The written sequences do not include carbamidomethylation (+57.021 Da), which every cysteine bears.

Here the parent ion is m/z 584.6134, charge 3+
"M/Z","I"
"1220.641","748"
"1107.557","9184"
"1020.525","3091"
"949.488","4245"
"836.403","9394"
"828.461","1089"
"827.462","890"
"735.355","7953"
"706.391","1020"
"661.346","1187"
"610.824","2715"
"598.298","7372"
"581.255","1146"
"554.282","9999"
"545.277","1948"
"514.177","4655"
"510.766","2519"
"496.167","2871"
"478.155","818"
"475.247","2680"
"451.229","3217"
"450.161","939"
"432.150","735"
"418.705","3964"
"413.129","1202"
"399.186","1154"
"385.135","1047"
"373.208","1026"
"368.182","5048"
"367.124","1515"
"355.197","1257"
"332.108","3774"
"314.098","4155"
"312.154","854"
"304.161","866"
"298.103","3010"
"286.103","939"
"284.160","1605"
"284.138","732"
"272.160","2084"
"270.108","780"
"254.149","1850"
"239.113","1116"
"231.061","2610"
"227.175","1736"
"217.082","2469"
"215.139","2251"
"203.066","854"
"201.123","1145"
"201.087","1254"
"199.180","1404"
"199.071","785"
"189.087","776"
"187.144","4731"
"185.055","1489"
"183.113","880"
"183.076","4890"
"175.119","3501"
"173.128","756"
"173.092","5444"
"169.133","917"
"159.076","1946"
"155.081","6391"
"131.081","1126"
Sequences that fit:
1. EADDTISALTHFFER, probability 99%
Formula: C77H114N20O27 | Error: +1.2 ppm | Bonds covered: 12 of 14 | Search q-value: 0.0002 | Source protein: DNA polymerase I (polA, B5Y8H3) | Taxon: Coprothermobacter proteolyticus | Precursor neutral mass: 1750.818 Da | Order taken from the database: E1-A2
Assigned peaks: {"131.081": "internal-SA-CO", "159.076": "internal-SA", "173.092": "a2", "173.128": "internal-IS-CO", "175.119": "y1", "183.076": "b2-H2O", "183.113": "internal-IS-H2O", "187.144": "internal-TI-CO", "189.087": "internal-DT-CO", "199.071": "internal-DT-H2O", "201.087": "b2", "201.123": "internal-IS", "203.066": "internal-DD-CO", "215.139": "internal-TI", "217.082": "internal-DT", "231.061": "internal-DD", "239.113": "internal-TH", "254.149": "internal-ISA-H2O", "272.160": "internal-ISA", "298.103": "b3-H2O", "304.161": "y2", "314.098": "internal-DDT-H2O", "332.108": "internal-DDT", "368.182": "y5(2+)", "373.208": "internal-TISA", "413.129": "b4-H2O", "418.705": "y6(2+)", "451.229": "y3", "475.247": "y7(2+)", "510.766": "y8(2+)", "514.177": "b5-H2O", "545.277": "y9-H2O(2+)", "554.282": "y9(2+)", "598.298": "y4", "610.824": "y10(2+)", "661.346": "y11(2+)", "735.355": "y5", "836.403": "y6", "949.488": "y7", "1020.525": "y8", "1107.557": "y9", "1220.641": "y10"}

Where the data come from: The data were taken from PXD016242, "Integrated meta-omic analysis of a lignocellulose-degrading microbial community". Conditions of this sample: organism: SEM1b microbial consortium (Ruminiclostridium thermocellum, Coprothermobacter proteolyticus, Methanothermobacter thermautotrophicus and others); material: cells from culture; medium: spruce cellulose medium; time: 18 h. Digestion was done with trypsin. MS instrument: Q Exactive | fragmentation: HCD.